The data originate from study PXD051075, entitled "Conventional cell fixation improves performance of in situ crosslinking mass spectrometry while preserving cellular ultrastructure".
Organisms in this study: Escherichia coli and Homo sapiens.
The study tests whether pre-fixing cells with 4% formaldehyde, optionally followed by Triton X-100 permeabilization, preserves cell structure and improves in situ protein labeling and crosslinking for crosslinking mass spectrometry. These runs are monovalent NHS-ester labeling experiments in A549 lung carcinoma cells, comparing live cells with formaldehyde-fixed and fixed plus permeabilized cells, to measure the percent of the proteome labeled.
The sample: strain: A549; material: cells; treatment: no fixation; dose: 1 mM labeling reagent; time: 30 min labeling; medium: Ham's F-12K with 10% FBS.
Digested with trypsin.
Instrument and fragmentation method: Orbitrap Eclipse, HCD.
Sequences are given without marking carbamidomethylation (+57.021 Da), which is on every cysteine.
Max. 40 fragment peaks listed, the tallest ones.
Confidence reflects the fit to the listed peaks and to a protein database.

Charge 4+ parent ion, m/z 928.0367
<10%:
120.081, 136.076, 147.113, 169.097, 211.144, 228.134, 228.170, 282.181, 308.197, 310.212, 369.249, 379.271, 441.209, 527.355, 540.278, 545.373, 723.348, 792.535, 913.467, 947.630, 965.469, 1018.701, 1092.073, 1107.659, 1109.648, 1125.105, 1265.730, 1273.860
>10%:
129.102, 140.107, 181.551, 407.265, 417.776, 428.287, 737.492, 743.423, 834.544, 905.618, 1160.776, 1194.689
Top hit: VKPIVAK(prop)LIAALSTPSQQVQESVASCLPPLVPAIK 0.35; or other 0.65
What each peak is: y1-H2O 129.102; y1 147.113; PA internal 169.097; b2-NH3 211.144; QV internal 228.134; b2 228.170; PAI internal 282.181; b3-NH3 308.197; PIV internal 310.212; y7++ 369.249; PPLV internal 407.265; y8++ 417.776; y4 428.287; PSQQ internal 441.209; y5 527.355; PSQQV internal 540.278; b10++ 545.373; y7 737.492; b7 792.535; y8 834.544; b8 905.618; y9 947.630; b9 1018.701; y10 1107.659; b11 1160.776; y11 1194.689; y12 1265.730; b12 1273.860